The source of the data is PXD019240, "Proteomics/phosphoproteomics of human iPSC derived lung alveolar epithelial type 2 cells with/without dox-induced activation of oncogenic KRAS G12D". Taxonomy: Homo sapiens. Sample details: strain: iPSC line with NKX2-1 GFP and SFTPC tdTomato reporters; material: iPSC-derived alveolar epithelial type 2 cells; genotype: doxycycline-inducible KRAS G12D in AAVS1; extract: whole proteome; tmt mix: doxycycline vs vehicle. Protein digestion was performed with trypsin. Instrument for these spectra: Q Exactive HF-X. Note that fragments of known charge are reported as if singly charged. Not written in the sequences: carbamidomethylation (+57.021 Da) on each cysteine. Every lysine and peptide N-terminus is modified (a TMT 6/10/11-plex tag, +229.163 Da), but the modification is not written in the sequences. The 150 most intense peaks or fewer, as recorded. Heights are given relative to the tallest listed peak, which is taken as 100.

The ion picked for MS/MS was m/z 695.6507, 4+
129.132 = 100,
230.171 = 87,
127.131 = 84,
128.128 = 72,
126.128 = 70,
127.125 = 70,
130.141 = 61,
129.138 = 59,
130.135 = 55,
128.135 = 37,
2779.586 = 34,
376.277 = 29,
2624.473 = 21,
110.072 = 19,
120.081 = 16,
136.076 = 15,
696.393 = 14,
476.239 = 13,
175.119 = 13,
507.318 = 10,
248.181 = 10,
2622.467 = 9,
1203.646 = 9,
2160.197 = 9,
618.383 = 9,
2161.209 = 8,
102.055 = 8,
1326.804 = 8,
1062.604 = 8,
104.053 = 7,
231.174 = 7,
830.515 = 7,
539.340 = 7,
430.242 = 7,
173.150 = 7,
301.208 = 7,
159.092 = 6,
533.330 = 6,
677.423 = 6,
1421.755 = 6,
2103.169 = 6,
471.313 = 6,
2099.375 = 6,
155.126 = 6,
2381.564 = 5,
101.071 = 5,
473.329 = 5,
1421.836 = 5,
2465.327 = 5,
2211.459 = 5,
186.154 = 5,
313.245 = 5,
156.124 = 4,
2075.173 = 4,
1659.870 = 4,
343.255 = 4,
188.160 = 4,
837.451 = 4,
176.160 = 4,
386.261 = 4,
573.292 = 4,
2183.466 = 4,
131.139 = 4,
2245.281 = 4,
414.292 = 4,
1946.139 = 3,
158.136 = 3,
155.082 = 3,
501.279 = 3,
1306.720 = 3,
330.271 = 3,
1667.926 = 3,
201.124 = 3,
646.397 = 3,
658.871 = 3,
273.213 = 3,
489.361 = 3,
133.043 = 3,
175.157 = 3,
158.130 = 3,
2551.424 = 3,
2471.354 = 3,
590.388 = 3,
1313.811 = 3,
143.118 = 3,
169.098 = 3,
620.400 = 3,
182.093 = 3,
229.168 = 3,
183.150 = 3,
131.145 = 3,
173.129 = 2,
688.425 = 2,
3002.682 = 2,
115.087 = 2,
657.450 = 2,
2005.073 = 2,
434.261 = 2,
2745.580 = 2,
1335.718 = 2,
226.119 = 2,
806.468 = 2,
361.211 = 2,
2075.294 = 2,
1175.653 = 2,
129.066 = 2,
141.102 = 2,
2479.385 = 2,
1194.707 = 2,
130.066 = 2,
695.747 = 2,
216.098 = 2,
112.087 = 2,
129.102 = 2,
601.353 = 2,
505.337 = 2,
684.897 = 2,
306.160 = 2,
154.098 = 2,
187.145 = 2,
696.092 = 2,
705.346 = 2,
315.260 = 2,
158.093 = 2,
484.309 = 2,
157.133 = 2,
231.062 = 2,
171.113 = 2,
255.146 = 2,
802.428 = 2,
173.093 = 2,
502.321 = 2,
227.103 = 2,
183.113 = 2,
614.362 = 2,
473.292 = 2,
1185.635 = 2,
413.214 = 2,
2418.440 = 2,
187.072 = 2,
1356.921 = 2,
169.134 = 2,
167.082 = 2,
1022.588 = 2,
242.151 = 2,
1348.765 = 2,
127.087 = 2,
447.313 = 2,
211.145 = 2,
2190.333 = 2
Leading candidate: ALGFPLERPKSMSTEGLMK
Match confidence: secure, 99%
Mass error: -0.3 ppm
Share of listed intensity explained: 66%
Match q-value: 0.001
From protein: Citrate synthase, mitochondrial (CS, O75390)
Location: 441-459
Taxon: Homo sapiens
Precursor neutral mass: 2778.574 Da
Assigned peaks: y_1 376.277, y_2 507.318, y_3 620.400, y_4 677.423, y_5 806.468, y_18 2479.385, b_1 301.208, b_2 414.292, b_3 471.313, b_4 618.383, b_15 2103.169, b_16 2160.197, a_1 273.213, a_4 590.388, a_15 2075.173, precursor 2779.586, immonium E 102.055, immonium M 104.053, immonium R-17 112.087, immonium F 120.081, intact tag 230.171, reporter ion 126.128, reporter ion 127.125, reporter ion 127.131, reporter ion 128.128, reporter ion 128.135, reporter ion 129.132, reporter ion 129.138, reporter ion 130.135, reporter ion 130.141, reporter ion 131.139, reporter ion 131.145, intact tag isotope 231.174, b_16 isotope 2161.209